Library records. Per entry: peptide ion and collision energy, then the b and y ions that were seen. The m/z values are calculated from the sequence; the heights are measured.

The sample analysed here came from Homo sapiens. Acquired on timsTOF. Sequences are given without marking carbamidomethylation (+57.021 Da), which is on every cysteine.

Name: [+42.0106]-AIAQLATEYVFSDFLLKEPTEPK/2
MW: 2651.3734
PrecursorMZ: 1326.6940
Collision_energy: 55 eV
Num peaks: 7
426.235 67 b(4)
539.319 100 b(5)
571.309 51 y(5)
828.446 39 y(7)
1102.578 52 b(10)
1201.683 42 y(10)
1249.646 54 b(11)

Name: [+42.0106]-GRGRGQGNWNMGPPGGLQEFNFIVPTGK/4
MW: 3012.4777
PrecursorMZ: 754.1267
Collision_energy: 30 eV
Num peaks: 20
402.235 100 y(4)
501.303 23 y(5)
511.787 81 y(9)(2+)
614.387 23 y(6)
640.338 78 y(11)(2+)
657.299 56 b(12)(2+)
705.826 48 b(13)(2+)
725.390 63 y(13)(2+)
754.352 46 b(14)(2+)
761.456 24 y(7)
811.374 62 b(16)(2+)
850.954 32 y(16)(2+)
867.916 33 b(17)(2+)
875.499 10 y(8)
931.945 26 b(18)(2+)
996.466 53 b(19)(2+)
1022.567 16 y(9)
1070.000 21 b(20)(2+)
1127.022 44 b(21)(2+)
1151.609 29 y(10)

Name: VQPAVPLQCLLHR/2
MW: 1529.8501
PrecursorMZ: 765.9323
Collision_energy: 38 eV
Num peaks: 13
228.134 99 b(2)
312.178 77 y(2)
325.187 77 b(3)
396.224 100 b(4)
495.293 70 b(5)
538.346 46 y(4)
698.377 53 y(5)
826.435 77 y(6)
939.519 99 y(7)
1036.572 47 y(8)
1135.641 62 y(9)
1206.678 43 y(10)
1303.730 56 y(11)

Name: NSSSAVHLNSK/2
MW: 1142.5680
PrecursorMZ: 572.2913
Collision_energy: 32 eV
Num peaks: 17
202.082 36 b(2)
234.145 25 y(2)
289.114 26 b(3)
348.188 100 y(3)
447.183 51 b(5)
461.272 32 y(4)
546.252 39 b(6)
598.331 100 y(5)
683.311 23 b(7)
697.399 57 y(6)
768.436 46 y(7)
796.395 33 b(8)
855.468 88 y(8)
910.438 37 b(9)
942.500 77 y(9)
997.470 16 b(10)
1029.532 34 y(10)

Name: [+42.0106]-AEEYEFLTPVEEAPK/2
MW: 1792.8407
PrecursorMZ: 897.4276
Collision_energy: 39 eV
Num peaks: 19
243.098 38 b(2)
244.166 36 y(2)
315.203 39 y(3)
372.140 100 b(3)
444.245 20 y(4)
535.203 61 b(4)
573.288 41 y(5)
664.246 44 b(5)
769.409 62 y(7)
811.314 82 b(6)
870.457 58 y(8)
924.399 67 b(7)
983.541 32 y(9)
1025.446 26 b(8)
1130.609 27 y(10)
1221.567 24 b(10)
1259.652 20 y(11)
1422.715 50 y(12)
1551.758 23 y(13)

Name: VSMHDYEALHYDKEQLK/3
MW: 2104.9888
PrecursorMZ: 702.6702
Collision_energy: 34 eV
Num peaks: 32
260.197 57 y(2)
388.255 47 y(3)
431.674 58 b(7)(2+)
455.207 36 b(4)
462.245 45 y(7)(2+)
517.298 27 y(4)
530.775 62 y(8)(2+)
570.234 30 b(5)
587.317 70 y(9)(2+)
592.264 100 b(10)(2+)
622.835 41 y(10)(2+)
645.393 32 y(5)
673.795 53 b(11)(2+)
687.357 51 y(11)(2+)
731.309 83 b(12)(2+)
733.297 26 b(6)
760.420 76 y(6)
768.888 54 y(12)(2+)
795.356 50 b(13)(2+)
826.402 55 y(13)(2+)
862.340 37 b(7)
894.931 59 y(14)(2+)
923.483 32 y(7)
923.907 67 b(15)(2+)
933.377 32 b(8)
960.451 34 y(15)(2+)
980.449 53 b(16)(2+)
1003.967 56 y(16)(2+)
1046.461 43 b(9)
1060.542 17 y(8)
1173.626 41 y(9)
1244.663 46 y(10)

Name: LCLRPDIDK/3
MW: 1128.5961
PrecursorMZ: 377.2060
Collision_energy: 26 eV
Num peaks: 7
274.122 39 b(2)
428.748 100 y(7)(2+)
490.251 54 y(4)
508.763 52 y(8)(2+)
587.304 43 y(5)
743.405 22 y(6)
856.489 33 y(7)

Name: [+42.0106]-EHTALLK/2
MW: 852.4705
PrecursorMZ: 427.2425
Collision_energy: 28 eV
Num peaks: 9
260.197 34 y(2)
309.119 45 b(2)
373.281 42 y(3)
410.167 58 b(3)
444.318 40 y(4)
481.204 41 b(4)
545.366 100 y(5)
594.288 48 b(5)
682.425 95 y(6)

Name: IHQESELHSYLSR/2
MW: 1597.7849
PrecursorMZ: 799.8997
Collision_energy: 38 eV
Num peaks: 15
251.150 98 b(2)
375.235 88 y(3)
508.251 93 b(4)
538.298 70 y(4)
625.330 80 y(5)
724.326 88 b(6)
762.389 55 y(6)
837.410 82 b(7)
875.473 71 y(7)
974.469 54 b(8)
1004.516 57 y(8)
1061.501 71 b(9)
1091.548 100 y(9)
1220.591 36 y(10)
1348.649 48 y(11)

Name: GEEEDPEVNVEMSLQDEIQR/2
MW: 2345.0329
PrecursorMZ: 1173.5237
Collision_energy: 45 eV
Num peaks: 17
416.262 66 y(3)
545.304 58 y(4)
560.183 81 b(5)
660.331 100 y(5)
788.390 31 y(6)
885.347 36 b(8)
901.474 66 y(7)
988.506 63 y(8)
999.390 60 b(9)
1098.459 81 b(10)
1119.546 35 y(9)
1227.501 29 b(11)
1248.589 51 y(10)
1347.657 53 y(11)
1445.574 49 b(13)
1558.658 36 b(14)
1686.716 40 b(15)

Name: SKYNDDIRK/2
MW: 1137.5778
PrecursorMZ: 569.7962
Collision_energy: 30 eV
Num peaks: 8
216.134 54 b(2)
379.198 52 b(3)
531.325 72 y(4)
608.267 100 b(5)
646.352 46 y(5)
723.294 45 b(6)
760.395 47 y(6)
923.458 64 y(7)

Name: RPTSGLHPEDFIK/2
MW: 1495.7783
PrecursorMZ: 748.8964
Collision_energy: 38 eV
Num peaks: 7
260.197 72 y(2)
499.262 100 b(5)
612.346 77 b(6)
748.388 28 y(6)
749.405 47 b(7)
1237.596 62 b(11)
1350.680 90 b(12)

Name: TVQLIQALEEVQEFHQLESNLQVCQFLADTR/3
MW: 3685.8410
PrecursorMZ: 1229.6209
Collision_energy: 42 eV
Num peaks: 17
276.167 84 y(2)
462.231 65 y(4)
555.350 37 b(5)
575.315 79 y(5)
722.383 31 y(6)
754.446 49 b(7)
850.442 48 y(7)
996.572 78 b(9)
1010.472 37 y(8)
1109.541 19 y(9)
1168.060 76 y(19)(2+)
1224.683 72 b(11)
1225.632 53 b(21)(2+)
1232.090 43 y(20)(2+)
1237.599 64 y(10)
1339.195 68 b(23)(2+)
1502.727 100 y(25)(2+)

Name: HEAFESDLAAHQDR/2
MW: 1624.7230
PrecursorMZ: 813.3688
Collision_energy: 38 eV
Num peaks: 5
485.214 83 b(4)
697.338 39 y(6)
816.316 100 b(7)
1012.481 46 y(9)
1141.523 37 y(10)